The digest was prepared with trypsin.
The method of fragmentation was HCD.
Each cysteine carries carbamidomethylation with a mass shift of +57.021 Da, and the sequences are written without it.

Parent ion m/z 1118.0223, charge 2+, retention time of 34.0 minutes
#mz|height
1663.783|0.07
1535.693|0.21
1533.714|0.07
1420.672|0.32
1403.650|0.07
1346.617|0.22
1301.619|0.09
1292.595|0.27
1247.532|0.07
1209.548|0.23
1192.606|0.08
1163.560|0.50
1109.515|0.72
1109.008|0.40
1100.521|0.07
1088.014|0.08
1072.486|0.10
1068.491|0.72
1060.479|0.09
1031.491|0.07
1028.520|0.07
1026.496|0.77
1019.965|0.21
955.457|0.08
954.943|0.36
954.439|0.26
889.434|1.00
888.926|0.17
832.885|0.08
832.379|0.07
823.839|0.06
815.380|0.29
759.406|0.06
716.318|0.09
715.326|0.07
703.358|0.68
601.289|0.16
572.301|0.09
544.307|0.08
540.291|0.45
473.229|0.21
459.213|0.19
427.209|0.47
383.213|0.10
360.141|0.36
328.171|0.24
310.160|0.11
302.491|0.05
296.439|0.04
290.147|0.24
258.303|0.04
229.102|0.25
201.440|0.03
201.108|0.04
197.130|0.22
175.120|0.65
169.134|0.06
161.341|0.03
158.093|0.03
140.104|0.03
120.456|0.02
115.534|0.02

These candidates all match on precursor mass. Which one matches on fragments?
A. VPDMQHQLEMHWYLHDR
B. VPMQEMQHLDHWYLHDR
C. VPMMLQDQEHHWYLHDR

The answer is VPMMLQDQEHHWYLHDR, option C.

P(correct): 99%
Ions assigned:
- y1+, 175.12
- y2+, 290.15
- y3+, 427.21
- y4+, 540.29
- y5+, 703.36
- y6+, 889.43
- y7+, 1026.50
- y8+, 1163.56
- y9+, 1292.60
- y10+, 1420.67
- y11+, 1535.69
- y12++, 832.38
- y13++, 888.93
- y14++, 954.44
- y15++, 1019.97
- y16++, 1068.49
- b2+, 197.13
- b3+, 328.17
- b4+, 459.21
- b5+, 572.30
- b7+, 815.38
- b9+, 1072.49
- b10+, 1209.55
- b11+, 1346.62
- y1-NH3+, 158.09
- y10-NH3+, 1403.65
- b3-H2O+, 310.16
- a2+, 169.13
- a5+, 544.31
- parent-H2O++, 1109.01
- parent-NH3++, 1109.52
- internal PM-CO, 201.11
- internal PM, 229.10
- internal PMM, 360.14
- internal PMML, 473.23
- internal PMMLQ, 601.29
- internal PMMLQD, 716.32
- y12++ iso1, 832.89
- y14++ iso1, 954.94